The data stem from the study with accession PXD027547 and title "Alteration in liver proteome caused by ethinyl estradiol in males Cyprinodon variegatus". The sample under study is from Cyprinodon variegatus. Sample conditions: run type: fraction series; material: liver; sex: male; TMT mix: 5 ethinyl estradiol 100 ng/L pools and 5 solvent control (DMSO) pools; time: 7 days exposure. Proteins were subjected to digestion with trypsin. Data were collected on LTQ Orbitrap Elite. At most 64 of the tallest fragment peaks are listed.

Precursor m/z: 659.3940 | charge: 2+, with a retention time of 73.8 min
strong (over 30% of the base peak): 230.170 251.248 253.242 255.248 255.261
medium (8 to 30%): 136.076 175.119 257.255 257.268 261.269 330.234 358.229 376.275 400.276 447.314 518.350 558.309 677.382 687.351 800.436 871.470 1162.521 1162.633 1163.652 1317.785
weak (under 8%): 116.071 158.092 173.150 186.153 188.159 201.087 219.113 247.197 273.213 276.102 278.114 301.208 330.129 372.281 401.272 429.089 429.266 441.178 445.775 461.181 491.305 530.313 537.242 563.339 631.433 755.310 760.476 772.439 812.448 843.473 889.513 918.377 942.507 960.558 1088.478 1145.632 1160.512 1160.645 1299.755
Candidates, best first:
#1 (tmt)-QAEELAAK(tmt) (confidence 99%)
Modified residues: a TMT 6/10/11-plex tag on the N-terminus and a TMT 6/10/11-plex tag on K8
Elemental formula: C52[13C]8H102N12[15N]2O18
Calculated monoisotopic mass: 1316.7706 Da
Mass error: +2.2 ppm
Share of listed intensity explained: 30%
Cleavages seen: 7 of 7
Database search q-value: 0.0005
Protein's organism: Cyprinodon variegatus
Order taken from the database: none
Marked peaks:
230.170,intact tag
330.234,a_1
358.229,b_1
376.275,y_1
401.272,a_2
429.266,b_2
447.314,y_2
518.350,y_3
530.313,a_3
558.309,b_3
631.433,y_4
687.351,b_4
760.476,y_5
772.439,a_5
800.436,b_5
843.473,a_6
871.470,b_6
889.513,y_6
942.507,b_7
960.558,y_7
1317.785,prec